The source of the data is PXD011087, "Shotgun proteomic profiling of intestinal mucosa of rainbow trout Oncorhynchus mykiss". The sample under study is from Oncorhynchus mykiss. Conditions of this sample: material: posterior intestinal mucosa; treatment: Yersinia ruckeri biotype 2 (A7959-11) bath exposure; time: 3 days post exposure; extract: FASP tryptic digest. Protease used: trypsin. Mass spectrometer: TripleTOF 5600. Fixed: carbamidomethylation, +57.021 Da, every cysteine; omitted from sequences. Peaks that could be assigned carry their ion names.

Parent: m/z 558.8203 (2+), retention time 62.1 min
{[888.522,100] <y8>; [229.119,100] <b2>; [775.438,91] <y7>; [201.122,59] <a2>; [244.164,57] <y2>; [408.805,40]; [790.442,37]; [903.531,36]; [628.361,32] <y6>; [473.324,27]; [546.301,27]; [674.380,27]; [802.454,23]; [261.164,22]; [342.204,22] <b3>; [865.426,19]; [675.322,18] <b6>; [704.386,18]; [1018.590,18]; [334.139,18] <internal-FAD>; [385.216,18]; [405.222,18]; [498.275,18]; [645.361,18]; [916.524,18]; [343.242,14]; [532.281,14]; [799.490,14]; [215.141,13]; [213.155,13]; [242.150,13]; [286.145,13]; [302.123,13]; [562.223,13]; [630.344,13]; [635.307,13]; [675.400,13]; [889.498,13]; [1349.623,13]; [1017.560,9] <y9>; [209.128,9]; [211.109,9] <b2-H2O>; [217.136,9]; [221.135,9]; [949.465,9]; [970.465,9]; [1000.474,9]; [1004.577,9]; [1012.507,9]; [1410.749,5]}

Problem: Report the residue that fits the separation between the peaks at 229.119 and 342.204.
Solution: It works out to 113.085, which fits leucine or isoleucine (L/I) (residue mass 113.084).

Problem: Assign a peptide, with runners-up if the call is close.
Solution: VELFADVVPK (prob. 99%)

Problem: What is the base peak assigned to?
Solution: Assignment for m/z 888.522: y8, i.e. the last 8 residues (LFADVVPK), charge 1+.

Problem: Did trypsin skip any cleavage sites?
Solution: Missed sites: 0.

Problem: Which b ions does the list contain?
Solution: b2, b3 and b6.

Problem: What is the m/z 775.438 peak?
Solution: The peak at m/z 775.438 is assigned to y7, which represents the last 7 residues (FADVVPK), charge 1+.